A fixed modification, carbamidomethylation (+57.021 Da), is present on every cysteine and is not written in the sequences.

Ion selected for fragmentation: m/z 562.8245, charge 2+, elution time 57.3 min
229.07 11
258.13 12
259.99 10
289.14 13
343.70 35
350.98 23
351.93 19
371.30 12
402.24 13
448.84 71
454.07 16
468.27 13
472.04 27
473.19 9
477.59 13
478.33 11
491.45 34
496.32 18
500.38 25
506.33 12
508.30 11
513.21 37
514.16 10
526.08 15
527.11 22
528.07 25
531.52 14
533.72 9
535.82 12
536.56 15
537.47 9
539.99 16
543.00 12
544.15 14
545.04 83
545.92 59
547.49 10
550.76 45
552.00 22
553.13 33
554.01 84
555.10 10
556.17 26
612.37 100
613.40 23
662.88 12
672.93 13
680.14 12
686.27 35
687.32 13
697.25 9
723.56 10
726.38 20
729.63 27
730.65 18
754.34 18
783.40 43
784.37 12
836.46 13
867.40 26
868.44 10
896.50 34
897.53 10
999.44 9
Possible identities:
1. IDLGNPLLNR (confidence 99%)
Modified residues: none
Formula: C49H85N15O15
Precursor error: -0.5 ppm
Bond coverage: 7 of 9
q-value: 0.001
Order taken from the database: P6-L7, N9-R10
Peak annotations:
229.07 11 = b2
258.13 12 = ?
259.99 10 = ?
289.14 13 = y2
343.70 35 = ?
350.98 23 = ?
351.93 19 = ?
371.30 12 = ?
402.24 13 = y3
448.84 71 = y8++
454.07 16 = ?
468.27 13 = ?
472.04 27 = ?
473.19 9 = ?
477.59 13 = ?
478.33 11 = ?
491.45 34 = ?
496.32 18 = ?
500.38 25 = ?
506.33 12 = y9++
508.30 11 = ?
513.21 37 = b5
514.16 10 = b5 iso1
526.08 15 = ?
527.11 22 = ?
528.07 25 = ?
531.52 14 = ?
533.72 9 = ?
535.82 12 = ?
536.56 15 = ?
537.47 9 = ?
539.99 16 = ?
543.00 12 = ?
544.15 14 = ?
545.04 83 = ?
545.92 59 = ?
547.49 10 = ?
550.76 45 = ?
552.00 22 = ?
553.13 33 = ?
554.01 84 = parent-H2O++
555.10 10 = ?
556.17 26 = ?
612.37 100 = y5
613.40 23 = y5 iso1
662.88 12 = ?
672.93 13 = ?
680.14 12 = ?
686.27 35 = ?
687.32 13 = ?
697.25 9 = ?
723.56 10 = ?
726.38 20 = y6
729.63 27 = ?
730.65 18 = ?
754.34 18 = ?
783.40 43 = y7
784.37 12 = y7 iso1
836.46 13 = b8
867.40 26 = ?
868.44 10 = ?
896.50 34 = y8
897.53 10 = y8 iso1
999.44 9 = ?

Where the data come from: For digestion, trypsin was used. Fragmentation = CID. Fragment m/z values are accurate only to about 0.5.